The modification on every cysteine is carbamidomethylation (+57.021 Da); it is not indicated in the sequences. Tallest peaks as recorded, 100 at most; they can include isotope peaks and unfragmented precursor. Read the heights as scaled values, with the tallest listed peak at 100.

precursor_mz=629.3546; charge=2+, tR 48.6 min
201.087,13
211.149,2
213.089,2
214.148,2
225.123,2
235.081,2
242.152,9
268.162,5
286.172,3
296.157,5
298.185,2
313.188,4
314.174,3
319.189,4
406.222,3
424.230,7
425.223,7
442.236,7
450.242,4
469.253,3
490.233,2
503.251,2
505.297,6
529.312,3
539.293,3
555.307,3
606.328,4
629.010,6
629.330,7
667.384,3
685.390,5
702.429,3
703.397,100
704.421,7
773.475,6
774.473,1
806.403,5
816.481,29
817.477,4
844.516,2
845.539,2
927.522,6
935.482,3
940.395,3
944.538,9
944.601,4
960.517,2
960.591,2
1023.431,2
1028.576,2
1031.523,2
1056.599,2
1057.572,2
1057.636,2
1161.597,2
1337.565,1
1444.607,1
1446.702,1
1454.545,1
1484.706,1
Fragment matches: 406.22 = y4, 505.30 = y5 +V, 703.40 = y7 +PT, 816.48 = y8 +I, 944.54 = y9 +Q, 1057.64 = y10 +I, 529.31 = y10 2+, 201.09 = b2 +EA, 314.17 = b3 +I, 442.24 = b4 +Q, 555.31 = b5 +I, 685.39 = y7-H2O, 927.52 = y9-NH3, 296.16 = b3-H2O, 286.17 = a3, 242.15 = int. IQ, 313.19 = int. AIQ, 817.48 = y8 isotope
Possible peptides:
#1 EAIQIPTVSTAK [very strong]
Modifications: none | Mass error: -2.4 ppm | Explained intensity: 63% | Protein match: Peptidase M20 dimerisation domain-containing protein (LOC118939547, A0A8K9UPL6) | Location: 74-85 | Protein's organism: Oncorhynchus mykiss

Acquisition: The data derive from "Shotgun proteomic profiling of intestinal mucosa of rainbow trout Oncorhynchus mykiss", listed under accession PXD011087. Origin (species): Oncorhynchus mykiss. Sample conditions: material: posterior intestinal mucosa; treatment: Yersinia ruckeri biotype 1 (CSF007-82) bath exposure; time: 3 days post exposure; extract: FASP tryptic digest. The peptides result from digestion with trypsin. For these measurements the instrument was TripleTOF 5600.